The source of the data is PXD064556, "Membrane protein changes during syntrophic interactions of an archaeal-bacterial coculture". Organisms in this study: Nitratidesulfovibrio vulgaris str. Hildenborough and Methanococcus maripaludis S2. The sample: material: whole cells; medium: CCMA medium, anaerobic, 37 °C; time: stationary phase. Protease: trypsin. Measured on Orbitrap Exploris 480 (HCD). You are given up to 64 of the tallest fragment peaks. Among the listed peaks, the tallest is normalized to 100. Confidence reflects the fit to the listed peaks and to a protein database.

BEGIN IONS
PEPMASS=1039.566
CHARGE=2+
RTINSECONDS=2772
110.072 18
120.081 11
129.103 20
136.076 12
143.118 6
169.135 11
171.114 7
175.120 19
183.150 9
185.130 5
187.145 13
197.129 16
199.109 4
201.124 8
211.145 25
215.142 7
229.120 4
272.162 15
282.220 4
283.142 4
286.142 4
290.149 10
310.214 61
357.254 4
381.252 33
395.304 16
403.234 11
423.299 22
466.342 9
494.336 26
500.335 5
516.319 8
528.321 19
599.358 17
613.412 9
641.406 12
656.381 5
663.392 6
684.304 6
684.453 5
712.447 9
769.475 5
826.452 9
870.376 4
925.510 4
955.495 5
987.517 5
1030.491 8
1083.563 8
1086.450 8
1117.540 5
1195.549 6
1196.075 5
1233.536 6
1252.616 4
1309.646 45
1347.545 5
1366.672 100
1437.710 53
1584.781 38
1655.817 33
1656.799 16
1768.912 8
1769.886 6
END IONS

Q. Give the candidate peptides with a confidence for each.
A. LPVIAFAGPEQEYFLIDR (confidence 90%)

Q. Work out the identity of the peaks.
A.
imm(F) 120.081
imm(Y) 136.076
internal PV-CO 169.135
y1 175.120
a2 183.150
internal IA 185.130
internal PV 197.129
internal ID-CO 201.124
b2 211.145
internal ID 229.120
a3 282.220
y2 290.149
b3 310.214
internal PVIA 381.252
a4 395.304
y3 403.234
b4 423.299
a5 466.342
b5 494.336
y4 516.319
internal PVIAF 528.321
internal PVIAFA 599.358
a6 613.412
b6 641.406
y5 663.392
a7 684.453
b7 712.447
y6 826.452
y7 955.495
y8 1083.563
y10 1309.646
y11 1366.672
y12 1437.710
y13 1584.781
y14 1655.817
y15 1768.912
Another precursor seems to contribute: TLGITQLAVAINKMDTVNFSEADYNEMK (3+), giving b2 215.142, b3 272.162, y5 684.304, y7 870.376, y9 1086.450